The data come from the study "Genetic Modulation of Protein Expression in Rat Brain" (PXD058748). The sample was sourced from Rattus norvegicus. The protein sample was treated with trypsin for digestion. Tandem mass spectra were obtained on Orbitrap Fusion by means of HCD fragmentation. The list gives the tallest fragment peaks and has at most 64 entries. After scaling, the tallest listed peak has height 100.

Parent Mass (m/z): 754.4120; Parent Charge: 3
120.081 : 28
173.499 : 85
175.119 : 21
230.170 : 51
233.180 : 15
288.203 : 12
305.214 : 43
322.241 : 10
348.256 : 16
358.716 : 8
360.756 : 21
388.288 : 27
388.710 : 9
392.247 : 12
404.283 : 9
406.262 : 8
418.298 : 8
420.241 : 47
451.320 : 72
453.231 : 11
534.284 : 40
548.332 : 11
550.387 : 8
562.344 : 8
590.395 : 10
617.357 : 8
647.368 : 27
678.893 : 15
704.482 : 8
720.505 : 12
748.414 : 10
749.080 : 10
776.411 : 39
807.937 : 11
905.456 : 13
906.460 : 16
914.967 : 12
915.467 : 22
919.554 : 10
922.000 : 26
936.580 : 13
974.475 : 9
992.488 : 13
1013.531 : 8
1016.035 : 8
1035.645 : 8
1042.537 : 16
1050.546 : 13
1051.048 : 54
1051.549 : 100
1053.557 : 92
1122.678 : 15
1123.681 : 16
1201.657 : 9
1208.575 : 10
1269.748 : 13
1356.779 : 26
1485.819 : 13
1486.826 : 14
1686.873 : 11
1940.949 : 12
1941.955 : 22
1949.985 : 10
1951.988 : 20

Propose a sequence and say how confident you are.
{"(+304.21)-DNLEESFSVSELRK(+304.21)": "very high, 99%"}

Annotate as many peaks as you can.
451.320 y1+ | 720.505 y3+ | 360.756 y3++ | 936.580 y5+ | 1035.645 y6+ | 1122.678 y7+ | 1269.748 y8+ | 1356.779 y9+ | 678.893 y9++ | 1485.819 y10+ | 807.937 y11++ | 420.241 b1+ | 534.284 b2+ | 647.368 b3+ | 776.411 b4+ | 905.456 b5+ | 992.488 b6+ | 590.395 y2-NH3+ | 919.554 y5-NH3+ | 974.475 b6-H2O+ | 1208.575 b8-H2O+ | 392.247 a1+ | 748.414 parent-H2O+++ | 120.081 imm F | 305.214 cleaved tag | 1123.681 y7+ 13C | 1486.826 y10+ 13C